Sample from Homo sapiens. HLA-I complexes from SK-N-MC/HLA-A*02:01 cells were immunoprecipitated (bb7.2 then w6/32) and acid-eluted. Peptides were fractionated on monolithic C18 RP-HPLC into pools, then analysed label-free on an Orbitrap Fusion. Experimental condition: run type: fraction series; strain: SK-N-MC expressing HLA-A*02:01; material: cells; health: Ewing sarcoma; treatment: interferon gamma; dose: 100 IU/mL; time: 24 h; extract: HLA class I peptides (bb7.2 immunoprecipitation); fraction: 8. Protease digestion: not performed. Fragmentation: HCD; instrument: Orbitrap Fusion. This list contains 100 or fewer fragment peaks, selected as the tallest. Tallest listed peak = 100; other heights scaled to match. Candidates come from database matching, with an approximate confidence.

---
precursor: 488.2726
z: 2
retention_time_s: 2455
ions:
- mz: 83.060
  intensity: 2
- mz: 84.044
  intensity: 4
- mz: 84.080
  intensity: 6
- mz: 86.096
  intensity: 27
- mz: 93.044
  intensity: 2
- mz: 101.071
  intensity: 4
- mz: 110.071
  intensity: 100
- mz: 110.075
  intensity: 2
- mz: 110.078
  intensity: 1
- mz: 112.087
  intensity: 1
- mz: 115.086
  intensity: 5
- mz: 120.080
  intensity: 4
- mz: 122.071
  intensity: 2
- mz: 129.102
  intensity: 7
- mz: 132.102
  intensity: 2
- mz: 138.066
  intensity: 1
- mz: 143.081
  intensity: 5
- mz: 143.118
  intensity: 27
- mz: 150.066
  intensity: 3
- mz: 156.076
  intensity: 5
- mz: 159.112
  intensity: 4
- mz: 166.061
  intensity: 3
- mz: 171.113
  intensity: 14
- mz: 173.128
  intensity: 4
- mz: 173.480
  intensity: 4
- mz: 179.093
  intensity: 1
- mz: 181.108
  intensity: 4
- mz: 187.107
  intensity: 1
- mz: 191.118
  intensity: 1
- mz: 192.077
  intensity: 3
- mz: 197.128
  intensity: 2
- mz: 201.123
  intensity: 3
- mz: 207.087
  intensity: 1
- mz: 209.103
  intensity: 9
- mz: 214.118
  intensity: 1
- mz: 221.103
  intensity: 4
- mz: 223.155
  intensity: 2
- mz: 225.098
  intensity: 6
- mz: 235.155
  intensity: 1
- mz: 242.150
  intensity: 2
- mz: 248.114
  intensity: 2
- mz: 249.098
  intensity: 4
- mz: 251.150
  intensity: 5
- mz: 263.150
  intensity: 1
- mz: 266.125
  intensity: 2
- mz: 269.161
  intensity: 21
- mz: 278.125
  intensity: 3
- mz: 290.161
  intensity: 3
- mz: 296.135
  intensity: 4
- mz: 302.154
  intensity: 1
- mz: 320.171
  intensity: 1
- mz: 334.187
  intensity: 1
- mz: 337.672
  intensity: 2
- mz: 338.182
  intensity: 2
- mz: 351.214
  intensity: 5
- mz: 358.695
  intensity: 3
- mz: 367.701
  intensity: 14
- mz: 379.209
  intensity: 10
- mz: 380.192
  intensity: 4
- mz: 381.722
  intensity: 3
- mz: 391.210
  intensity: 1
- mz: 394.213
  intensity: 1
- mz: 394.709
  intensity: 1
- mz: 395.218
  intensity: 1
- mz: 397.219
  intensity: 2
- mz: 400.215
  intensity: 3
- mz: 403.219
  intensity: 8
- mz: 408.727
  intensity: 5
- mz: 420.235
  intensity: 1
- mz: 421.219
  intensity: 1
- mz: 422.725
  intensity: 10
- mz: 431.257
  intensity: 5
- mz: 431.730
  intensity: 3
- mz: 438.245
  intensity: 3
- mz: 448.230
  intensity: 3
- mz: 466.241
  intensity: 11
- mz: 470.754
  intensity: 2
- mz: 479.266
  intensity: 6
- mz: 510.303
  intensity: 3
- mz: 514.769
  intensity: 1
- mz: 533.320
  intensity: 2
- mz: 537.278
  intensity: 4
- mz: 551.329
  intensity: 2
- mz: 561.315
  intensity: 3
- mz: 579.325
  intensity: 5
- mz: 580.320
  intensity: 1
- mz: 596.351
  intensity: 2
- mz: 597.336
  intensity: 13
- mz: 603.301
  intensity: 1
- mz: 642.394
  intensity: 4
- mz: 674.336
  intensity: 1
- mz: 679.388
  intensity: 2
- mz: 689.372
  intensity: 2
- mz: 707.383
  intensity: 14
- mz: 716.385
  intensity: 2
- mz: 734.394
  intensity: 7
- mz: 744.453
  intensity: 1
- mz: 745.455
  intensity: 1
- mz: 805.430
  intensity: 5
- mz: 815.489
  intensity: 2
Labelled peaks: 132.102 -> y1 | 269.161 -> y2 | 397.219 -> y3 | 510.303 -> y4 | 597.336 -> y5 | 734.394 -> y6 | 367.701 -> y6++ | 805.430 -> y7 | 403.219 -> y7++ | 171.113 -> b2 | 242.150 -> b3 | 379.209 -> b4 | 466.241 -> b5 | 579.325 -> b6 | 707.383 -> b7 | 422.725 -> b8++ | 251.150 -> y2-H2O | 380.192 -> y3-NH3 | 716.385 -> y6-H2O | 358.695 -> y6-H2O++ | 394.213 -> y7-H2O++ | 394.709 -> y7-NH3++ | 448.230 -> b5-H2O | 561.315 -> b6-H2O | 689.372 -> b7-H2O | 143.118 -> a2 | 351.214 -> a4 | 438.245 -> a5 | 551.329 -> a6 | 679.388 -> a7 | 479.266 -> p-H2O++ | 173.128 -> internal-SL-CO | 181.108 -> internal-AH-CO | 201.123 -> internal-SL | 207.087 -> internal-HS-H2O | 209.103 -> internal-AH | 225.098 -> internal-HS | 266.125 -> internal-QH | 278.125 -> internal-AHS-H2O | 296.135 -> internal-AHS | 320.171 -> internal-HSL-H2O | 338.182 -> internal-HSL | 84.044 -> Imm-Q-NH3 | 86.096 -> Imm-L/I | 101.071 -> Imm-Q | 110.071 -> Imm-H
Proposed sequence: GLAHSLQHL
Confidence: very strong, 99%
Modified residues: none | Monoisotopic mass: 974.5298 Da | Precursor mass error: +0.9 ppm | Backbone bonds with an ion: 7 of 8 | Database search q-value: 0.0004 | Protein match: Neugrin (NGRN, Q9NPE2) | Position in protein: 145-153 | Organism: Homo sapiens | Neutral mass: 974.531 Da